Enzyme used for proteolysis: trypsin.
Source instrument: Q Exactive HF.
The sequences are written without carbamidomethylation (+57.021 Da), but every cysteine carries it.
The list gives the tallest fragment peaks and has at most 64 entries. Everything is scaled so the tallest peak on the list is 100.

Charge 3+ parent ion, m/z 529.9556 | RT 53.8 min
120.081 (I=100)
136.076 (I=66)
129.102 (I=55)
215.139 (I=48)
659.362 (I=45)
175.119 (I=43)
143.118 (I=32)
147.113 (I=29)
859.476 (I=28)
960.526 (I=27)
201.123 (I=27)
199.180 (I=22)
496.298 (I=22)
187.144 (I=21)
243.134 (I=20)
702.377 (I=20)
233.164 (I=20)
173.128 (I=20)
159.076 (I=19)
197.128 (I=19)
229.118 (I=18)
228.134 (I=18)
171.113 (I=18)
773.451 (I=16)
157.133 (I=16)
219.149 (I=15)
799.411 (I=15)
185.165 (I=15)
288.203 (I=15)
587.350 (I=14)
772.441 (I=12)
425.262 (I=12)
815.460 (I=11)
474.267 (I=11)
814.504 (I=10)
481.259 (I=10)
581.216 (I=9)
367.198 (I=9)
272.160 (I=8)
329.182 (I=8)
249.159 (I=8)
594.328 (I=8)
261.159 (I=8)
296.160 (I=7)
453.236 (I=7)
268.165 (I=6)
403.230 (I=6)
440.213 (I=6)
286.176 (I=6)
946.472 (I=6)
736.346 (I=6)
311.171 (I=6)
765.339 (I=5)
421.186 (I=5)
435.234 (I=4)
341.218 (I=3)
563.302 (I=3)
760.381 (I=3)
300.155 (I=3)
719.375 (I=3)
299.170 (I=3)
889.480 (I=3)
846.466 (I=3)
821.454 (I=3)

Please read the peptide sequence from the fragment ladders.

The 3+ precursor ion, m/z 529.9556, has neutral mass 1586.845 Da.

y ladder from the C-terminus, baseline water + proton = 19.018:
y1 175.119: +156.101 = R
y2 288.203: +113.084 = L/I
y3 425.262: +137.059 = H
y4 496.298: +71.036 = A
y5 659.362: +163.064 = Y
y6 772.441: +113.079 = L/I
y7 859.476: +87.035 = S
y8 960.526: +101.050 = T
What is left from the last y ion to MH+: 627.33 = a gap of unknown composition

We read the b series from the N-terminus, starting from a proton (1.007):
b2 159.076: +158.069 = a gap consistent with A + S, or G + T
b3 272.160: +113.084 = L/I

From b 272.160, y 960.526 and the neutral mass: 356.17 = a gap of unknown composition

Together the steps give <158.069>L<356.17>TSLYAHLR, with each open stretch written as its mass. L stands for leucine or isoleucine, which have the same mass.

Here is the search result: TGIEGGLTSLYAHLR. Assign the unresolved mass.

158.069 Da is TG, whose residues add up to 158.069.
356.17 Da is EGGL, whose residues add up to 356.170.
Total: 1586.842 Da calculated, 1586.845 Da from the precursor.

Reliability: high, 99%
Peak annotations: imm Y at 136.08, y5 at 659.36, y1 at 175.12, y7 at 859.48, y8 at 960.53, y4 at 496.30, b2 at 159.08, int. GGL at 228.13, y2 at 288.20, y6 at 772.44, y3 at 425.26, b3 at 272.16, int. GGLT at 329.18, y11^2+ at 594.33, b5-H2O at 440.21, int. GIE at 300.16